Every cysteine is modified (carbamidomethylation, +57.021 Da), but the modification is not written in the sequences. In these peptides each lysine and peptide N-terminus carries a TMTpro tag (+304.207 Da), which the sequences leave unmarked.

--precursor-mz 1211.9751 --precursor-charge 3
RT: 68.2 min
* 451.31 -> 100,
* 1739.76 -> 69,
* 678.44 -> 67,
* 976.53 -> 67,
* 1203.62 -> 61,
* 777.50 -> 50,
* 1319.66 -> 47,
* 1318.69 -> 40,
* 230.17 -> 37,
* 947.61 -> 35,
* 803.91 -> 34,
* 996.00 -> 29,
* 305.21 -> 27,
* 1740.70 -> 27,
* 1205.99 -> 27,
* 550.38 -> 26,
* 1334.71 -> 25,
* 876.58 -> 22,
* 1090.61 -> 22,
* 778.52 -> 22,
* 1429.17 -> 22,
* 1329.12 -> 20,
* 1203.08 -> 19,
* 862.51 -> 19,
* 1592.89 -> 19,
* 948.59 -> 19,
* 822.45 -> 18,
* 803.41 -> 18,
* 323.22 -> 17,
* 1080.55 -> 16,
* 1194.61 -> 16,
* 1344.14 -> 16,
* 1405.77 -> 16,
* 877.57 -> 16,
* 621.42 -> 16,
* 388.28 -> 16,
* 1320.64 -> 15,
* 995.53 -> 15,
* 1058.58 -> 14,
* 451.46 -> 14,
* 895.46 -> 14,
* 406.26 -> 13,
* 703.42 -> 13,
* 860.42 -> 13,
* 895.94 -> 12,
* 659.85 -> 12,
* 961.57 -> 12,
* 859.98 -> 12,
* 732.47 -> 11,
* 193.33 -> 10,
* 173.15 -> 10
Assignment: RLEASDGGLDSAELAAELGMEHQAVVGAVK picked at isotope +2
Chance of being right: 0.85
Elemental formula: C143[13C]14H261N39[15N]4O52S
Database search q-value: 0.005
Protein: Phenylalanine--tRNA ligase alpha subunit (FARSA, Q9Y285)
Location: 13-42
Taxon: Homo sapiens
Observed mass: 3632.903 Da (M+2 peak)
Order taken from the database: R1-D6, G7-D10, S11-E13, L14-A15, A16-G19, M20-Q23
Marked peaks: whole tag at 305.21; y1+ at 451.31; y2+ at 550.38; y3+ at 621.42; b10++ at 659.85; y4+ at 678.44; y5+ at 777.50; b13++ at 803.41; b13++ M+1 at 803.91; y6+ at 876.58; b15++ at 895.46; y7+ at 947.61; b6+ at 976.53; b19++ at 1080.55; b10+ at 1318.69; y24-H2O++ at 1319.66

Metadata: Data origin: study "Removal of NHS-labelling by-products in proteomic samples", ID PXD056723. The study's record names Homo sapiens and Bos taurus. Sample conditions: strain: Expi293; material: cell line tryptic peptides; treatment: Tris quench. The proteins were cleaved with trypsin. Instrument: Orbitrap Ascend; fragmentation: HCD.